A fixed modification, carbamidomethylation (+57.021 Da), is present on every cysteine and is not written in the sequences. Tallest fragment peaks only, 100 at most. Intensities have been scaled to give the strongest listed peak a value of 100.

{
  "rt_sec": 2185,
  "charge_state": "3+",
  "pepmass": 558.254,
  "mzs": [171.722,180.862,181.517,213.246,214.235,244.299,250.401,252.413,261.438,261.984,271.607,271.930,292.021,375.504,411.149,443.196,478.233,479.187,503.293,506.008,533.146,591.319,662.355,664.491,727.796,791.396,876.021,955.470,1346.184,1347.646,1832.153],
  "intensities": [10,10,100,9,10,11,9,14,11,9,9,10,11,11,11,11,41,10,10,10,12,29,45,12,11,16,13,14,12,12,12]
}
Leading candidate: EMSLEEYEALMAEK
Est. probability: 90%
Molecular formula: C71H113N15O27S2
Intensity explained: 28%
Bonds covered: 4 of 13
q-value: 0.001
Protein match: Hyaluronan/mRNA-binding protein domain-containing protein (CHLRE_09g393358v5, A8J087)
Protein positions: 196-209
Order not shown by the fragments: E1-Y7, M11-K14
Marked peaks: 662.36 = y6; 478.23 = y4; 591.32 = y5; 791.40 = y7; 443.20 = b4-18

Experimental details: Species of origin: Chlamydomonas reinhardtii. Recorded for this sample: strain: CC-4422 (dhc1b-3, mt+); genotype: dhc1b-3 temperature-sensitive dynein-2 heavy chain mutant; material: cilia; treatment: 34 °C for 10 hours, in situ DSSO cross-linking; medium: Tris-acetate-phosphate (TAP); extract: DSSO cross-linked peptides, size exclusion chromatography fraction; fraction: SEC B2. Proteins were proteolysed with trypsin. MS instrument: Orbitrap Eclipse.